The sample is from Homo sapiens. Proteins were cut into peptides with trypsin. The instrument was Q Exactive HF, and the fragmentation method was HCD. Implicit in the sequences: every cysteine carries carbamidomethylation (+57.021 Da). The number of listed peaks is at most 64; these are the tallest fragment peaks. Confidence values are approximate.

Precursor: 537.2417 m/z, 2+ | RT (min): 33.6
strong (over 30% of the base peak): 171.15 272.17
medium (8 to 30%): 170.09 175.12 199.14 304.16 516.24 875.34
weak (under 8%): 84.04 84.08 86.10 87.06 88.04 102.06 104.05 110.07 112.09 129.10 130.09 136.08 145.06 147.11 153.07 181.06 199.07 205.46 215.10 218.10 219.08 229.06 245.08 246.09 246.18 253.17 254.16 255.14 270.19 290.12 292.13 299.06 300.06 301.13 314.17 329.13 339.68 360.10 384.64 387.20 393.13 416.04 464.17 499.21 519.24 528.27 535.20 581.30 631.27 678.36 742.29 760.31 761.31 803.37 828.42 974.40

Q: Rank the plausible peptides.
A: VVDEDPDER - near certain

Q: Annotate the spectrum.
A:
ion	m/z
Imm-E-H2O	84.04
Imm-D	88.04
Imm-E	102.06
Imm-R-NH3	112.09
a2	171.15
y1	175.12
b2	199.14
y2	304.16
b3	314.17
internal-DED	360.10
y4-NH3	499.21
y4	516.24
y5	631.27
y6	760.31
y7	875.34
y8	974.40